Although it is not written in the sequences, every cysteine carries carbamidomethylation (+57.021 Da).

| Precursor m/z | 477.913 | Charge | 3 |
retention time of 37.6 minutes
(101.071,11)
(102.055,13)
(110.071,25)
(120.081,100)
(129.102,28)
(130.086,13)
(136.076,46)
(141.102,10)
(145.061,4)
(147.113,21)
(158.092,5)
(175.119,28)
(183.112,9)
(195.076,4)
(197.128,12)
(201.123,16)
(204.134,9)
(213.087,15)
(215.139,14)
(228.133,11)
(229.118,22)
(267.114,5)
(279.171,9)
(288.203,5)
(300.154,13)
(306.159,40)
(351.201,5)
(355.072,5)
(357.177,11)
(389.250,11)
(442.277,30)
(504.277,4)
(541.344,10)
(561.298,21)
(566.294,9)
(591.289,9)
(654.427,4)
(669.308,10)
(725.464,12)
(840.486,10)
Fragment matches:
mz,ion
175.119,y1
306.159,y2
591.289,y5
228.133,b2
357.177,b3
158.092,y1-17
101.071,Imm-Q
102.055,Imm-E
Leading candidate: VQEVLSGQLGDMR (very likely, 90%)
Formula: C59H102N18O21S
Calculated monoisotopic mass: 1430.7188 Da
Explained intensity: 20%
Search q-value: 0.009
Neutral mass: 1430.717 Da

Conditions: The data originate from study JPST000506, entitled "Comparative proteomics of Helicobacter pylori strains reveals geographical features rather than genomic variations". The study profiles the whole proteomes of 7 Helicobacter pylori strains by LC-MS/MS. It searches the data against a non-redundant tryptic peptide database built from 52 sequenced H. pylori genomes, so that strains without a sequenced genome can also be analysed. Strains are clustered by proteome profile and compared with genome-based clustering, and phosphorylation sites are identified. Experimental condition: organism: Helicobacter pylori. The proteins were cleaved with trypsin.